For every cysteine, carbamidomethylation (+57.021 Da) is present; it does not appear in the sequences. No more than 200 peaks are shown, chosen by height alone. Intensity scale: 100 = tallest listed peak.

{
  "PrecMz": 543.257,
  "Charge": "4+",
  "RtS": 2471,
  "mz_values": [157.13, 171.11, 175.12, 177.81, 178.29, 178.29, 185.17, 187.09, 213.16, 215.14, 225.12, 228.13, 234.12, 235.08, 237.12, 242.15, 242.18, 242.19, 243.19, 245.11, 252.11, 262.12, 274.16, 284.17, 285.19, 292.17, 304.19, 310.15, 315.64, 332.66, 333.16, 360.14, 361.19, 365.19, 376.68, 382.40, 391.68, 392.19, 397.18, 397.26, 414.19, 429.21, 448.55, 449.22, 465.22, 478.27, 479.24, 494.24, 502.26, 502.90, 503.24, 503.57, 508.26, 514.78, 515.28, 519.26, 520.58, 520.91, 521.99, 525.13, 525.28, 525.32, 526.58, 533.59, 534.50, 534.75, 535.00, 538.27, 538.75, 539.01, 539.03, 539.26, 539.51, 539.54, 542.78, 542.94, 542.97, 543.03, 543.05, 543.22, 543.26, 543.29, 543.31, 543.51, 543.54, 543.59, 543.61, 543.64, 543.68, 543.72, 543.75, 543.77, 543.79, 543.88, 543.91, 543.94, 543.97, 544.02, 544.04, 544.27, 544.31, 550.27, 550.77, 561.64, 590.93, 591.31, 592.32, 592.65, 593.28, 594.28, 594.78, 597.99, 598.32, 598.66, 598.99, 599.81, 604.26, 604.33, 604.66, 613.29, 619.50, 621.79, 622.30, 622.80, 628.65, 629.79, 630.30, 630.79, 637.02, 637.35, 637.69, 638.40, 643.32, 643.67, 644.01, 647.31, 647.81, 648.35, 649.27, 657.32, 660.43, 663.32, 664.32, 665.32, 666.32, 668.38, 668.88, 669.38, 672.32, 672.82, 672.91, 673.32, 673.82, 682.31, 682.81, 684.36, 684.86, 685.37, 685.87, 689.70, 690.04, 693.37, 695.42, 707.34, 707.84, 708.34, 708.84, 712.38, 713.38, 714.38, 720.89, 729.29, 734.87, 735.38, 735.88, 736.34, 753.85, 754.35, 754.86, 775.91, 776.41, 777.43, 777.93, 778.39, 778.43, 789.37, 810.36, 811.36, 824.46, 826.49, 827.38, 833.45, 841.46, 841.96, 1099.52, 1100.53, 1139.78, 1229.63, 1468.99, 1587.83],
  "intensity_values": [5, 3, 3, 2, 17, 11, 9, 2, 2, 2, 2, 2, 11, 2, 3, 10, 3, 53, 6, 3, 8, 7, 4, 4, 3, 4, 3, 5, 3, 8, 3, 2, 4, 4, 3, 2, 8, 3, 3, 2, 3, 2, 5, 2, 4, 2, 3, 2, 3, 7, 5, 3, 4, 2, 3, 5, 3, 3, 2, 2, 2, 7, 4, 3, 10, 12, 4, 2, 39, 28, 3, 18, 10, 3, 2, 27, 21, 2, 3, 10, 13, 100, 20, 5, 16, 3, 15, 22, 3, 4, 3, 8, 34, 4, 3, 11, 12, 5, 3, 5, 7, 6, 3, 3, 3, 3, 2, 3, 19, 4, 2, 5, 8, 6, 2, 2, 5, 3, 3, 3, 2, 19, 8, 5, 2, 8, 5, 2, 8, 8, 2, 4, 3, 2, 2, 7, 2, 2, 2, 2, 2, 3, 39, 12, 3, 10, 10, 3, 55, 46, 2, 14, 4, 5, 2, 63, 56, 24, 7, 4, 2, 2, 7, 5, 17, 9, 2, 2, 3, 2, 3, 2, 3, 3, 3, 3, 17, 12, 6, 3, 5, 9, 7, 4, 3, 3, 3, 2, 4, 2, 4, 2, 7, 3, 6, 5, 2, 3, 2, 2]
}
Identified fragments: 672.32 y11++; 672.82 y11++ M+1; 538.75 precursor-H2O++++; 664.32 b7+; 539.01 precursor-NH3++++; 593.28 b6+; 621.79 y10++; 539.26 precursor-NH3++++ M+1; 753.85 y12++; 673.32 y11++ M+2; 543.26 precursor++++; 665.32 b7+ M+1; 754.35 y12++ M+1; 539.51 precursor-NH3++++ M+2; 332.66 b7++; 252.11 b2+; 622.30 y10++ M+1; 695.42 y6+; 502.90 y12+++; 525.32 y4+; 754.86 y12++ M+2; 550.27 y9++; 1099.52 y9+; 448.55 y11+++; 503.24 y12+++ M+1; 543.51 precursor++++ M+1; 1100.53 y9+ M+1; 622.80 y10++ M+2; 526.58 y13+++; 284.17 y2+; 673.82 y11++ M+3; 827.38 b8+; 594.28 b6+ M+1; 638.40 y5+; 365.19 b3+; 824.46 y7+; 666.32 b7+ M+2; 810.36 b8-NH3+; 789.37 y13++; 503.57 y12+++ M+2; 550.77 y9++ M+1; 414.19 b8++; 479.24 b5+; 663.32 y11-H2O++; 333.16 b7++ M+1; 228.13 int(IGG); 811.36 b8-NH3+ M+1; 397.26 y3+; 360.14 int(TE[Methyl]D); 235.08 b2-NH3+; 729.29 b13-H2O++
Call: NHIGGNAYTE[Methyl]DCEGIQIHK
Reliability: 90%
Mods: methylation on E10 | Chemical formula: C91H140N28O32S | Calculated mass: 2168.9909 Da | Intensity explained: 32% | Bond coverage: 14 of 18 | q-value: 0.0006 | Taxon: Escherichia coli | Measured neutral mass: 2168.999 Da

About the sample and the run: The biological source of the sample is Escherichia coli. Sample conditions: fraction: peptide SEC fraction 10. Cleaved with trypsin. Fragment spectra were generated by HCD and measured on Orbitrap Fusion Lumos.